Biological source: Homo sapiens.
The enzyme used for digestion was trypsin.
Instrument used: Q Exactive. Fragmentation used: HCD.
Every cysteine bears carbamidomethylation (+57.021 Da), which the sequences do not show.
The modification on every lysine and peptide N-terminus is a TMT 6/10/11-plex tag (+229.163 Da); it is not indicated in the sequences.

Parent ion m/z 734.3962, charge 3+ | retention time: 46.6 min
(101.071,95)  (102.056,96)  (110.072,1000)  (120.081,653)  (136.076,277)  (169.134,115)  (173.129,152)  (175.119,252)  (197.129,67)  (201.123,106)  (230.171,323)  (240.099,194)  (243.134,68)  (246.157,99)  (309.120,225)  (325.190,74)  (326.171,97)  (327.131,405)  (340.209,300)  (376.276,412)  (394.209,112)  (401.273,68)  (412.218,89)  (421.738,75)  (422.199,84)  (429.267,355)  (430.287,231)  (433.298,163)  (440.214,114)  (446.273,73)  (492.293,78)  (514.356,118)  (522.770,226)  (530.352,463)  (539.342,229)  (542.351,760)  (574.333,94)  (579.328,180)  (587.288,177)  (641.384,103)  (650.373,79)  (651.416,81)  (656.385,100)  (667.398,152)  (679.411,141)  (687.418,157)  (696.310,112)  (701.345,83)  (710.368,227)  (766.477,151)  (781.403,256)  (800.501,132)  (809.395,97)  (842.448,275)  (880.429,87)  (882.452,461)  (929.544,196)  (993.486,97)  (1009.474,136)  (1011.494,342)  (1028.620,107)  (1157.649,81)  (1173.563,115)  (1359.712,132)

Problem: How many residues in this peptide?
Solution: The peptide has 18 residues.

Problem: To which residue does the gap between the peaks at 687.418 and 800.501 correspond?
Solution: The residue mass of leucine or isoleucine (L/I) is 113.084, which matches the gap of 113.083.

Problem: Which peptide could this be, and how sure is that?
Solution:
1) AGALHYSDEVEIIQGLTR | almost certain

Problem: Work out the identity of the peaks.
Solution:
* 101.071 = Q immonium
* 102.056 = E immonium
* 110.072 = H immonium
* 136.076 = Y immonium
* 175.119 = y(1)
* 230.171 = intact tag
* 340.209 = b(5)++
* 401.273 = a(3)
* 421.738 = b(6)++
* 429.267 = b(3)
* 446.273 = y(4)
* 514.356 = a(4)
* 522.770 = b(8)++
* 542.351 = b(4)
* 574.333 = y(5)
* 579.328 = y(10)++
* 587.288 = b(9)++
* 651.416 = a(5)
* 679.411 = b(5)
* 687.418 = y(6)
* 701.345 = b(11)++
* 800.501 = y(7)
* 929.544 = y(8)
* 1028.620 = y(9)
* 1157.649 = y(10)
* 1359.712 = y(12)

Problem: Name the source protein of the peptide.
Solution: Collagen alpha-1(VI) chain (COL6A1, P12109), residues 88 to 105.

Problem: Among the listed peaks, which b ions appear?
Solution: b3, b4, b5, b6, b8, b9 and b11.

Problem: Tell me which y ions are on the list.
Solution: y1, y4, y5, y6, y7, y8, y9, y10 and y12.

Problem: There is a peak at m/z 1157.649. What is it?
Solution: m/z: 1157.649 | Ion: y(10) | Description: the last 10 residues (EVEIIQGLTR), charge 1+